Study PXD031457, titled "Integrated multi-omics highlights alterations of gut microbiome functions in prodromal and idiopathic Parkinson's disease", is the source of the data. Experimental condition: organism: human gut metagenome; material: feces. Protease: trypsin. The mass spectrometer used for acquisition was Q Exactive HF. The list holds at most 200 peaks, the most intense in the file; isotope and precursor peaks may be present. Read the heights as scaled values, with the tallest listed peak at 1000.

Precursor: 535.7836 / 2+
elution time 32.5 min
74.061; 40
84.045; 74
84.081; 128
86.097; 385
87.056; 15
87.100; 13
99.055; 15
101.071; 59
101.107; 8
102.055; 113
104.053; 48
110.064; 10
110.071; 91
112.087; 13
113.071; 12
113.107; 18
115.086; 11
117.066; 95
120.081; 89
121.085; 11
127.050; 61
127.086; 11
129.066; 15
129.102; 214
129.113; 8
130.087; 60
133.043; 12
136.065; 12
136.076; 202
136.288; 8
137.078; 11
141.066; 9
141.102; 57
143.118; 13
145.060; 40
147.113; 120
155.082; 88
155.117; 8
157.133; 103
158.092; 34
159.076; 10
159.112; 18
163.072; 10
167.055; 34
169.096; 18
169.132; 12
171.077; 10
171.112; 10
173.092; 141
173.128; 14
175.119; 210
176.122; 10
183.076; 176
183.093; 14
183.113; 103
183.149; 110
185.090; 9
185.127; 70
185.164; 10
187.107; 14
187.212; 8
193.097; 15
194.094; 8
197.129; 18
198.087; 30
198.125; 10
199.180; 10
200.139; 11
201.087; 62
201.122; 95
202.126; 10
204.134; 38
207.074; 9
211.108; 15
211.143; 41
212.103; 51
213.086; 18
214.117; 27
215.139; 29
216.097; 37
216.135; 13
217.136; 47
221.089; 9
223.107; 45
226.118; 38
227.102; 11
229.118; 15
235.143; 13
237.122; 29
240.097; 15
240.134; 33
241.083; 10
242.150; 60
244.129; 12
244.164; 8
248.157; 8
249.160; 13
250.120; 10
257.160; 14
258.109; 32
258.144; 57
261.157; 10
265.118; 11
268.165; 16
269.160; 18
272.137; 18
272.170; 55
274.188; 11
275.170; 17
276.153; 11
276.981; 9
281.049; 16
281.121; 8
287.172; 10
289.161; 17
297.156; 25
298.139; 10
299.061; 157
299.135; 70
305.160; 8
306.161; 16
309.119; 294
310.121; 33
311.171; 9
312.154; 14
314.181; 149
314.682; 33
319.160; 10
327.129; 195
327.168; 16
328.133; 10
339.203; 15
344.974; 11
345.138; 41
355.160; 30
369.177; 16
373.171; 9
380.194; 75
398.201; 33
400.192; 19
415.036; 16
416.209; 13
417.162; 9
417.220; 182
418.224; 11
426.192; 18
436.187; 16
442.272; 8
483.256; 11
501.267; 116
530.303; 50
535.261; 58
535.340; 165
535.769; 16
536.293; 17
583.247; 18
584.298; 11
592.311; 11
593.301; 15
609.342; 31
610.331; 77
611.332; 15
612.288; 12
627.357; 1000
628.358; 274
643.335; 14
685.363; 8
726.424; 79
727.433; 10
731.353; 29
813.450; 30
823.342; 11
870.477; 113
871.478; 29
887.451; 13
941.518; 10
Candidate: EAGSVPLAGNR - possible; EAGSVLPAGNR - unlikely
Measured neutral mass: 1069.553 Da
Ions assigned for the first candidate:
| m/z | ion |
|---|---|
| 627.36 | y6 |
| 86.10 | L/I immonium |
| 628.36 | y6 M+1 |
| 175.12 | y1 |
| 327.13 | b4-H2O |
| 417.22 | y4 |
| 183.08 | b2-H2O |
| 314.18 | y6++ |
| 173.09 | a2 |
| 870.48 | y9 |
| 102.06 | a1 |
| 183.15 | internal PL-CO |
| 157.13 | internal LA-CO |
| 117.07 | internal GS-CO |
| 726.42 | y7 |
| 610.33 | y6-NH3 |
| 84.05 | E-H2O immonium |
| 185.13 | internal LA |
| 201.09 | b2 |
| 127.05 | internal GS-H2O |
| 242.15 | internal LAG |
| 101.07 | internal AG-CO |
| 530.30 | y5 |
| 345.14 | b4 |
| 211.14 | internal PL |
| 145.06 | internal GS |
| 226.12 | internal GSV-H2O |
| 216.10 | internal AGS |
| 158.09 | y1-NH3 |
| 314.68 | y6++ M+1 |
| 258.11 | b3 |
| 198.09 | internal AGS-H2O |
| 813.45 | y8 |
| 871.48 | y9 M+1 |
| 400.19 | y4-NH3 |
| 169.10 | internal SV-H2O |
| 272.14 | y2-NH3 |
| 426.19 | b5-H2O |
| 197.13 | internal VP |
| 159.11 | internal SV-CO |
| 289.16 | y2 |
| 87.06 | N immonium |
| 339.20 | internal PLAG |
| 129.07 | internal AG |
| 611.33 | y6-NH3 M+1 |
| 240.10 | b3-H2O |
| 187.11 | internal SV |
| 112.09 | R-NH3 immonium |
| 87.10 | L/I immonium M+1 |
| 169.13 | internal VP-CO |
| 244.13 | internal GSV |
| 418.22 | y4 M+1 |
| 727.43 | y7 M+1 |
| 328.13 | b4-H2O M+1 |
| 941.52 | y10 |
| 176.12 | y1 M+1 |
| 129.11 | R immonium |